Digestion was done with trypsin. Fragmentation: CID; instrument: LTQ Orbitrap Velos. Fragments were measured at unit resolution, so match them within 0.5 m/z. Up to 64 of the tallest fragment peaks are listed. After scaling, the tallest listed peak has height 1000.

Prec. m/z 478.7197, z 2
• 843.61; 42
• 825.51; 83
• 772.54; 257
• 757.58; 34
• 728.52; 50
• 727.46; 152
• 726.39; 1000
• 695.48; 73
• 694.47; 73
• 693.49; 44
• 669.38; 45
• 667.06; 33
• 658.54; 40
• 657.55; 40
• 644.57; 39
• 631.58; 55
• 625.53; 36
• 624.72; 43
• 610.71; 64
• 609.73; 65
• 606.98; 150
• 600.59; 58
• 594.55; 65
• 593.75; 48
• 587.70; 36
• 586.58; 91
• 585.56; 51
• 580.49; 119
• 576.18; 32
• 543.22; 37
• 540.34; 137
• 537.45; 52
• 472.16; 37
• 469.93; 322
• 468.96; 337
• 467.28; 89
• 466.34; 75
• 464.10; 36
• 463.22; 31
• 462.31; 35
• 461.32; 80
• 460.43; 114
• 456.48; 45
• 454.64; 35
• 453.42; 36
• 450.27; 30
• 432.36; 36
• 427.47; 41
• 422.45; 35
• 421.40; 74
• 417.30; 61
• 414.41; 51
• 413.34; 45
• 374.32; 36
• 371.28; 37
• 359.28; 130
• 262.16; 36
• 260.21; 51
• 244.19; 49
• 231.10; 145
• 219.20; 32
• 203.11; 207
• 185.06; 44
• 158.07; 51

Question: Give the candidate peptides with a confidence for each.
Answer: {"MVGESMFR": "near certain"}

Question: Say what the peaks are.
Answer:
| m/z | ion |
|---|---|
| 203.11 | a_2+ |
| 231.10 | b_2+ |
| 260.21 | a_3+ |
| 417.30 | b_4+ |
| 453.42 | y_3+ |
| 540.34 | y_4+ |
| 669.38 | y_5+ |
| 726.39 | y_6+ |
| 727.46 | y_6+ 13C |
| 825.51 | y_7+ |

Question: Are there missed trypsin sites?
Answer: No.

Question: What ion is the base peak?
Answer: That's y_6+ at m/z 726.39, in other words the last 6 residues (GESMFR), charge 1+.

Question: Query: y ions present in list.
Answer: y3, y4, y5, y6 and y7.